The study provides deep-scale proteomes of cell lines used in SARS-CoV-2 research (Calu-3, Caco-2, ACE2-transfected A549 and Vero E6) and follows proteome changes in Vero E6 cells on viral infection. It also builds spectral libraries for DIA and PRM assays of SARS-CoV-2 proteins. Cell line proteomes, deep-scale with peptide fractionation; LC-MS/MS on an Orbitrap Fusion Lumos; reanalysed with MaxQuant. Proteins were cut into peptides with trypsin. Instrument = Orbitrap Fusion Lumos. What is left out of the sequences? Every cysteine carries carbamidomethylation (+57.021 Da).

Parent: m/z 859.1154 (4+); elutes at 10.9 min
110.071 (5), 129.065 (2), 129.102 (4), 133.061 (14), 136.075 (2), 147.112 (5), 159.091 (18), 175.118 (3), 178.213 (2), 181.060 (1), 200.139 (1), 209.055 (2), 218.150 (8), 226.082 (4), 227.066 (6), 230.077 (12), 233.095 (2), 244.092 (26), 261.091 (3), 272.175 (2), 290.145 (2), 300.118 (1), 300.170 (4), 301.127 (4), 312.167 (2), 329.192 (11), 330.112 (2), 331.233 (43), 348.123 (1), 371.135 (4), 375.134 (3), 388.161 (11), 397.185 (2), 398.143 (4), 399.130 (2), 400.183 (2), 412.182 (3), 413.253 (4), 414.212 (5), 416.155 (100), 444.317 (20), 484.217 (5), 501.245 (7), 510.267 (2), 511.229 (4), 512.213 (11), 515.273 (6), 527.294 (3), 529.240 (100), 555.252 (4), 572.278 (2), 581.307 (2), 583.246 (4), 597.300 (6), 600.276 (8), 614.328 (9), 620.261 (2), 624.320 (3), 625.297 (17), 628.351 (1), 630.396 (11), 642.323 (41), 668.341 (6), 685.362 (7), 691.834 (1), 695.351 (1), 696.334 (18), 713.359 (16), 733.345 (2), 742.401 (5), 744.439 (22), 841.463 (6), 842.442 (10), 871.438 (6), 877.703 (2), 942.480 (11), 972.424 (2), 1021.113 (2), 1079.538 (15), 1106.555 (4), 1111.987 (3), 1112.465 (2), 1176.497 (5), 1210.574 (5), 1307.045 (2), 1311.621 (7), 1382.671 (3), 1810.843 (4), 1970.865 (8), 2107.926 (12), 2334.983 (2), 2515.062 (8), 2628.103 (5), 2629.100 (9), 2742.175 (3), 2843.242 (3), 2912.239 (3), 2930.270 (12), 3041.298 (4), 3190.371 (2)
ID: DQMESTLNYEDHCFSGHATMHAENLWPGR
Estimated confidence: almost certain
Could also be: none close
Chemical formula: C145H209N43O49S3
Monoisotopic mass: 3432.4346 Da
Intensity explained: 27%
Bonds covered: 23 of 28
Observed mass: 3432.432 Da
Order taken from the database: D1-Q2, F14-H17, P27-G28
Assigned peaks: 175.118 y1; 329.192 y3; 515.273 y4; 628.351 y5; 742.401 y6; 871.438 y7; 942.480 y8; 1079.538 y9; 1210.574 y10; 1311.621 y11; 1382.671 y12; 691.834 y12^2+; 1810.843 y16; 1970.865 y17; 2107.926 y18; 1111.987 y19^2+; 1176.497 y20^2+; 2515.062 y21; 2629.100 y22; 2742.175 y23; 2843.242 y24; 2930.270 y25; 3190.371 y27; 244.092 b2; 375.134 b3; 312.167 y3-17; 2334.983 y20-17; 2912.239 y25-18; 3041.298 y26-18; 226.082 b2-18; 227.066 b2-17; 330.112 internal MES-18; 348.123 internal MES; 414.212 internal NLW; 110.071 imm H; 136.075 imm Y; 159.091 imm W